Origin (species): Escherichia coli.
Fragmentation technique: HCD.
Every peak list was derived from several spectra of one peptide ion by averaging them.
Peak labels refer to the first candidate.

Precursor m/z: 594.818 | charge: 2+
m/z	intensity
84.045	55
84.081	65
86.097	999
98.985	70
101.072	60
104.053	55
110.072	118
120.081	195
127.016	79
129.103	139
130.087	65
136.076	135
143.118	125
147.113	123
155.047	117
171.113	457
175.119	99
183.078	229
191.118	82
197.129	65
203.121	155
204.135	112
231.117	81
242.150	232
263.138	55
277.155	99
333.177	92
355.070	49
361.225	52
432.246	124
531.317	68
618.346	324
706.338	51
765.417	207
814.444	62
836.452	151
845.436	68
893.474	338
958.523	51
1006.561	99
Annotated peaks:
147.11	y1 +K
432.25	y4 +AN(deam)V
845.44	y8
958.52	y9 +I
231.12	b2 +MV
129.10	y1-H2O
130.09	y1-NH3
203.12	a2
84.08	immonium K-NH3
86.10	immonium L/I
104.05	immonium M
Best match: MVINALN(deam)AN(deam)VK (50%); else MVIN(deam)ALNAN(deam)VK (40%)
From protein: Malate synthase A (aceB, P08997)
Position in protein: 102-112